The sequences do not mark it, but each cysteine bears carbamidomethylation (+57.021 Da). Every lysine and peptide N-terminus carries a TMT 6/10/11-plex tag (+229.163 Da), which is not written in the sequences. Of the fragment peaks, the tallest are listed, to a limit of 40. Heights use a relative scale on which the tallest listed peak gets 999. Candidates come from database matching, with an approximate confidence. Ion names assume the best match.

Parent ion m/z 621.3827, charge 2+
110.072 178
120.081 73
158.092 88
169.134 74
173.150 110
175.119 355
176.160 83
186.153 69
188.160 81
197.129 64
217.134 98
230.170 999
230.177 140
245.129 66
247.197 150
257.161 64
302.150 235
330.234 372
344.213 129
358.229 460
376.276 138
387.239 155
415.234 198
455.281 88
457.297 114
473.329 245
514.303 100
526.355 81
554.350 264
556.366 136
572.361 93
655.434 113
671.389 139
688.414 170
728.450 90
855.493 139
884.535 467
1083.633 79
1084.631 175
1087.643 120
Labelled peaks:
175.12	y1
688.41	y6
884.54	y8
358.23	b1
455.28	b2
554.35	b3
855.49	b6
158.09	y1-17
257.16	y2-17
671.39	y6-17
330.23	a1
526.36	a3
302.15	PFG internal
415.23	PFGL internal
514.30	PFGLV internal
120.08	imm(F)
230.17	cleaved tag
Suggested sequence: QPVPFGLVR (0.99)
Modifications: only the fixed ones
Molecular formula: C56[13C]4H97N14[15N]O13
Theoretical neutral mass: 1240.7495 Da
Precursor mass error: +1.1 ppm
Share of listed intensity explained: 61%
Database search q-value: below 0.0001

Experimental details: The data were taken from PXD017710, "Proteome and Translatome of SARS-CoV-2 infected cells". The biological material was derived from Homo sapiens. Sample conditions: run type: fraction series; material: cells; fraction: 7. Protease for the digest: trypsin. Mass spectrometer Q Exactive HF, fragmentation HCD.